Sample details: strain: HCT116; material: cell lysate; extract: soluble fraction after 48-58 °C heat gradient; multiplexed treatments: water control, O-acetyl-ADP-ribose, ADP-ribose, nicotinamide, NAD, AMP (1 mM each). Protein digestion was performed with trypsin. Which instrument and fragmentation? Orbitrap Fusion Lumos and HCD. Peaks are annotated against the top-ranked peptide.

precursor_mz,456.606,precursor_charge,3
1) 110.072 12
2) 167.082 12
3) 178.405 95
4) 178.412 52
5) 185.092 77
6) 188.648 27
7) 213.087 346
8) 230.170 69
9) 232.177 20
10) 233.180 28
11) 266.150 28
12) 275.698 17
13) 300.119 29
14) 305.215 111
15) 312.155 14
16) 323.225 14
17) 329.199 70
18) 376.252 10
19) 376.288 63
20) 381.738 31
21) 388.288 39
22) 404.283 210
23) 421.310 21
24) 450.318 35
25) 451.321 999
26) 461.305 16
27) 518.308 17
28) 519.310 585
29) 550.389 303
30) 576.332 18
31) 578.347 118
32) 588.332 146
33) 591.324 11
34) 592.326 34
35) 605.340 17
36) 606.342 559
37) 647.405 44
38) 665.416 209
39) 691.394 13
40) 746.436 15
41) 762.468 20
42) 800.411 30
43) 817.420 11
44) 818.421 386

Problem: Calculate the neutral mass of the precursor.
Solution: 1366.796 Da, found by subtracting 1.00728 from the m/z and multiplying the difference by 3.

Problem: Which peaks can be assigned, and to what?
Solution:
167.082	int. SP-H2O
185.092	int. SP
213.087	int. PD
275.698	y2++
300.119	int. DSP
305.215	tag ion
312.155	int. PDV
376.288	a1
381.738	y4++
404.283	b1
451.321	y1
519.310	b2
550.389	y2
578.347	a3
588.332	b3-H2O
606.342	b3
647.405	y3-H2O
665.416	y3
762.468	y4
800.411	b5-H2O
818.421	b5

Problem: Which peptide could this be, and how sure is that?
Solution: [TMTpro]-VDSPDVK[TMTpro]
Confidence in the match: secure

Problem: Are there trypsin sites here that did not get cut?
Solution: It has none.

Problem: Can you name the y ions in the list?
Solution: y1, y2, y3 and y4.

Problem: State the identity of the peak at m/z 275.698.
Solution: It is y2++ at m/z 275.698: the last 2 residues (VK), charge 2+.

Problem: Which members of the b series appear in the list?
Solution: b1, b2, b3 and b5.